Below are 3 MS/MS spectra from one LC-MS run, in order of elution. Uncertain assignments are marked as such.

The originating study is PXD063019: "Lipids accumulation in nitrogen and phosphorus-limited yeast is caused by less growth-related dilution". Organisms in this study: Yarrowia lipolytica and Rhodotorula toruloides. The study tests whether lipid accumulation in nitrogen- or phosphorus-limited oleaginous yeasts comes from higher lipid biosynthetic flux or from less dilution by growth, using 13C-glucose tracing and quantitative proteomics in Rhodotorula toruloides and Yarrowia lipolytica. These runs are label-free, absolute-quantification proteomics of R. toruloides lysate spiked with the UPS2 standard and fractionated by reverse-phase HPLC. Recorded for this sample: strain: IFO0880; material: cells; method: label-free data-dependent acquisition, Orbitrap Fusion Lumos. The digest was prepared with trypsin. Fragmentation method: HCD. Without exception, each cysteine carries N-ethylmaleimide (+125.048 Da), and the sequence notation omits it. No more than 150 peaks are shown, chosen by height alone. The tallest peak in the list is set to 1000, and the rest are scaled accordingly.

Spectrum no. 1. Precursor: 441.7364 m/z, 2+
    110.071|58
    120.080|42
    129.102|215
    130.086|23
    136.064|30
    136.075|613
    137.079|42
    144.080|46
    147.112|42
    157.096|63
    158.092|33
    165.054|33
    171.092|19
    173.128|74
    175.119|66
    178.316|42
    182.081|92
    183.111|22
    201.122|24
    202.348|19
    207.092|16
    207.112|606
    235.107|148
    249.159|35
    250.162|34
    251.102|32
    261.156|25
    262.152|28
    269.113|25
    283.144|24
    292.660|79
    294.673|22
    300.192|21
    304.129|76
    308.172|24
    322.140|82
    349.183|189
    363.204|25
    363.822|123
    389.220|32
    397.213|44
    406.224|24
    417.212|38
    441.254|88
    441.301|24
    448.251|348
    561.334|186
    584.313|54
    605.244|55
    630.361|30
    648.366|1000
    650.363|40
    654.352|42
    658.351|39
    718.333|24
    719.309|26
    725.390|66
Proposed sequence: AYSLVSSR
ID confidence: 99%
Order not shown by the fragments: A1-Y2
Matched peaks: 175.119 (y1); 262.152 (y2); 349.183 (y3); 448.251 (y4); 561.334 (y5); 648.366 (y6); 235.107 (b2); 322.140 (b3); 158.092 (y1-NH3); 630.361 (y6-H2O); 397.213 (y7-H2O++); 304.129 (b3-H2O); 417.212 (b4-H2O); 207.112 (a2); 173.128 (int(SL-CO)); 183.111 (int(SL-H2O)); 201.122 (int(SL)); 251.102 (int(YS)); 300.192 (int(SLV)); 136.075 (immonium Y); 137.079 (immonium Y 13C)

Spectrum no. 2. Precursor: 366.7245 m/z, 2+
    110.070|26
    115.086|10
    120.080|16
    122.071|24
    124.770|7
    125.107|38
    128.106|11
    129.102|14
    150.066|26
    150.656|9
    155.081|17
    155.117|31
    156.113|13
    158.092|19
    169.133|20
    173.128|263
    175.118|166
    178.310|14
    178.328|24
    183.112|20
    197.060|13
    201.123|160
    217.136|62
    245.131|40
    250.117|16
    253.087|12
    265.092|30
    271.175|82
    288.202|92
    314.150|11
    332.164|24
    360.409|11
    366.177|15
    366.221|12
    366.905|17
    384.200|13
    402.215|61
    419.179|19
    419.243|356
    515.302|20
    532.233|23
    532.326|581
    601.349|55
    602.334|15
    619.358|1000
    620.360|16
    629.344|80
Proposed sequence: unknown

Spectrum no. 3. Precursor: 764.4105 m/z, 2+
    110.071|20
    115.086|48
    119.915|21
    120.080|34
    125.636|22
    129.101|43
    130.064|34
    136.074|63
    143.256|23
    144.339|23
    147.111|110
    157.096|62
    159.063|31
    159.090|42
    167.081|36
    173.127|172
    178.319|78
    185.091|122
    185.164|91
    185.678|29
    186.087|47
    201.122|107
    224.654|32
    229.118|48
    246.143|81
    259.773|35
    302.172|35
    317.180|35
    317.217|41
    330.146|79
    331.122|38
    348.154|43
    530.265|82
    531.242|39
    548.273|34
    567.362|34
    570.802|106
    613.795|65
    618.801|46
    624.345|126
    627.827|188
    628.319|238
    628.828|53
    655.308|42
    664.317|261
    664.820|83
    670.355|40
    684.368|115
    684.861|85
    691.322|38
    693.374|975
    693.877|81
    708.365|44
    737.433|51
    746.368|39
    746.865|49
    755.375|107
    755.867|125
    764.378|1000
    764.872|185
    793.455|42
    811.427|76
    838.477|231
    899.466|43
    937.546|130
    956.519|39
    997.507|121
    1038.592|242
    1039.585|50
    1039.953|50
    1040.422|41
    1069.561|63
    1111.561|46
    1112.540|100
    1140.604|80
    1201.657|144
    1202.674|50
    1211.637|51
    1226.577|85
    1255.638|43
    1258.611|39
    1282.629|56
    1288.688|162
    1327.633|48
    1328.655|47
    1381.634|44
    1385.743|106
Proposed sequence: no reliable match